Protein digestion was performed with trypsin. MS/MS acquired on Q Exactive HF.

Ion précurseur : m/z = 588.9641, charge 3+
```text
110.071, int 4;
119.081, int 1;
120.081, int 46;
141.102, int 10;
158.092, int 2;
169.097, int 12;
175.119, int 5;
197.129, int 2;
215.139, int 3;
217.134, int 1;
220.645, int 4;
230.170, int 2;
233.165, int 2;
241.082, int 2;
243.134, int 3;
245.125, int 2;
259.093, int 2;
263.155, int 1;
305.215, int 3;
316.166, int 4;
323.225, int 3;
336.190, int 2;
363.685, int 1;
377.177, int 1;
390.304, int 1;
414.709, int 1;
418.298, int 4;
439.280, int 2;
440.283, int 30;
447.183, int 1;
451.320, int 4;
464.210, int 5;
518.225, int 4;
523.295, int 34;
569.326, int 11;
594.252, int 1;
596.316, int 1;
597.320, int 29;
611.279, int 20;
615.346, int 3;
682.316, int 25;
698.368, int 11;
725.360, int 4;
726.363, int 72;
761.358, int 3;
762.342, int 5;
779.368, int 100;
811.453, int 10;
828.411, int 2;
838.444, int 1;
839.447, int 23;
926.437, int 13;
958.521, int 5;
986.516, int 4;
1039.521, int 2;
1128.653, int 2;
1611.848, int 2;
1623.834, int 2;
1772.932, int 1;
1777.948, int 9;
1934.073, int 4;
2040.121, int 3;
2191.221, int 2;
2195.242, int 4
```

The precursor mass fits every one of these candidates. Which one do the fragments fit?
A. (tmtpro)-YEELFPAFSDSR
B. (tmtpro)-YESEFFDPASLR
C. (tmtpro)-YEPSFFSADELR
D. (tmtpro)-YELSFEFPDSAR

A, sequence (tmtpro)-YEELFPAFSDSR. Looking at matched b and y ions, we get 12 for A, 2 for B, 2 for C and 2 for D.

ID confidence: secure
Assignments:
* 120.081 = imm F
* 141.102 = internal PA-CO
* 158.092 = y1-NH3
* 169.097 = internal PA
* 175.119 = y1
* 215.139 = internal EL-CO
* 241.082 = internal EE-H2O
* 243.134 = internal EL
* 245.125 = y2-NH3
* 259.093 = internal EE
* 305.215 = tag ion
* 316.166 = internal FPA
* 377.177 = y3
* 440.283 = a1
* 447.183 = y4-NH3
* 464.210 = y4
* 518.225 = internal PAFSD
* 569.326 = a2
* 594.252 = y5-NH3
* 597.320 = b2
* 611.279 = y5
* 682.316 = y6
* 698.368 = a3
* 726.363 = b3
* 761.358 = y7-H2O
* 762.342 = y7-NH3
* 779.368 = y7
* 811.453 = a4
* 839.447 = b4
* 926.437 = y8
* 958.521 = a5
* 986.516 = b5
* 1039.521 = y9